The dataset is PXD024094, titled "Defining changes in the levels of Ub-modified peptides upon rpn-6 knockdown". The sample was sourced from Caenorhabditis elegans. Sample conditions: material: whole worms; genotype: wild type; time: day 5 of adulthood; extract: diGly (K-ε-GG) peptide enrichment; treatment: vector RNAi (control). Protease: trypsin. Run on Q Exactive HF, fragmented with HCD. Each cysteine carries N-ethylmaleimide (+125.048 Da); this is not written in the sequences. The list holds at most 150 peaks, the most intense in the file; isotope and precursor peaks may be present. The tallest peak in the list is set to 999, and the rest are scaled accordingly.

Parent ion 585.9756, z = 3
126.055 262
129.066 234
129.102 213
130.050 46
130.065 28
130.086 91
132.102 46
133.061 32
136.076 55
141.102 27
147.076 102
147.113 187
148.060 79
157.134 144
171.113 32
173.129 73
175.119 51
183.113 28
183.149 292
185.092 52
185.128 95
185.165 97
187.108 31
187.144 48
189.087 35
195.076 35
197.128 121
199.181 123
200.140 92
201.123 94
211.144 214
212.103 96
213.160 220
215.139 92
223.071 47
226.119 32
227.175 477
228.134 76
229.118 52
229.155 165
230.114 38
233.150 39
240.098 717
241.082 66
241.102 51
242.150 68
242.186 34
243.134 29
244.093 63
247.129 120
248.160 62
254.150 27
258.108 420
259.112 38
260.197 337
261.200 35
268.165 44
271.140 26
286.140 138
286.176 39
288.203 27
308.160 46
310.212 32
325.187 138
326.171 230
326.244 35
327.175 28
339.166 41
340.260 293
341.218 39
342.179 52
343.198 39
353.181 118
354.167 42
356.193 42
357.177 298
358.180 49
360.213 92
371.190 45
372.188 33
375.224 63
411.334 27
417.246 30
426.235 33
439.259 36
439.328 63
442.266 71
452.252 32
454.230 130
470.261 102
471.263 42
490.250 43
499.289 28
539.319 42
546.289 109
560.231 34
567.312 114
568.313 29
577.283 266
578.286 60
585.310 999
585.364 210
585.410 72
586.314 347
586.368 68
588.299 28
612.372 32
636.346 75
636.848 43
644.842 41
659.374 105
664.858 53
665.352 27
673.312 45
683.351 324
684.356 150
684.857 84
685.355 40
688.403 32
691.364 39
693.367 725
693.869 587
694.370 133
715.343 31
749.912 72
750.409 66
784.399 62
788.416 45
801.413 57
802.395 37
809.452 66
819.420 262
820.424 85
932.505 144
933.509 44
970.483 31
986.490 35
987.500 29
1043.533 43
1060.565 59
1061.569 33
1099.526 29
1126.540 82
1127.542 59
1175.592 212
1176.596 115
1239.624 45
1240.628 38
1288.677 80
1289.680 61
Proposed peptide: EQIPLDQLK[GG]SDDLK 0.99
Modified residues: a diglycine remnant of ubiquitin on K9 | Formula: C75H126N20O28 | Theoretical neutral mass: 1754.9050 Da | Matched intensity: 43% | Backbone bonds with an ion: 12 of 13 | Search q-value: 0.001 | Measured neutral mass: 1754.905 Da | Termini: one end was not made by the enzyme
Peak labels:
129.10	y1-H2O
130.09	y1-NH3
147.11	y1
230.11	a2
240.10	b2-H2O
241.08	b2-NH3
241.10	b2-H2O M+1
242.19	y2-H2O
258.11	b2
259.11	b2 M+1
260.20	y2
261.20	y2 M+1
326.17	internal-PLD
327.18	internal-PLD M+1
343.20	a3
353.18	b3-H2O
354.17	b3-NH3
357.18	internal-LDQ
358.18	internal-LDQ M+1
371.19	b3
375.22	y3
454.23	internal-PLDQ
470.26	internal-LDQL
471.26	internal-LDQL M+1
490.25	y4
560.23	internal-K[GG]SDD
567.31	internal-PLDQL
568.31	internal-PLDQL M+1
577.28	y5
578.29	y5 M+1
588.30	y9++
644.84	y10++
693.37	y11++
693.87	y11++ M+1
694.37	y11++ M+2
749.91	y12++
750.41	y12++ M+1
801.41	y6-H2O
802.40	y6-NH3
809.45	internal-PLDQLK[GG]
819.42	y6
820.42	y6 M+1
932.51	y7
933.51	y7 M+1
1043.53	y8-NH3
1060.57	y8
1061.57	y8 M+1
1175.59	y9
1176.60	y9 M+1
1288.68	y10
1289.68	y10 M+1